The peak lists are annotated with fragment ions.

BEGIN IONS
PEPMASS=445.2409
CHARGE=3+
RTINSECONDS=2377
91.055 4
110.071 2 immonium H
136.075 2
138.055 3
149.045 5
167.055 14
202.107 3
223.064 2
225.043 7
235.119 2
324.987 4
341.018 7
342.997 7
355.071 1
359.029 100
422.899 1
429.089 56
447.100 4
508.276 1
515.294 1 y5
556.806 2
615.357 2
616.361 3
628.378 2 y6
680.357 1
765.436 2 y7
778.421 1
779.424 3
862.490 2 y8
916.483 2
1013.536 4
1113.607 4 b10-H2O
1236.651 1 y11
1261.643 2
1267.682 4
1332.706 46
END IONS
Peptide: PLM[Oxidation]NPHIRVGPS
Match probability: 0.90
Mods: oxidation on M3; Elemental formula: C58H96N18O16S; Theoretical neutral mass: 1332.6972 Da; Explained intensity: 5%; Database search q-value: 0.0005; Species: Homo sapiens; Neutral mass: 1332.701 Da

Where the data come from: This sample is of Homo sapiens origin. Conditions of this sample: run type: fraction series; strain: SK-N-MC expressing HLA-A*02:01; material: cells; health: Ewing sarcoma; treatment: untreated; extract: HLA class I peptides (bb7.2 immunoprecipitation); fraction: 8. Take into account that no protease digestion was applied to these peptides. Instrument used: Orbitrap Fusion.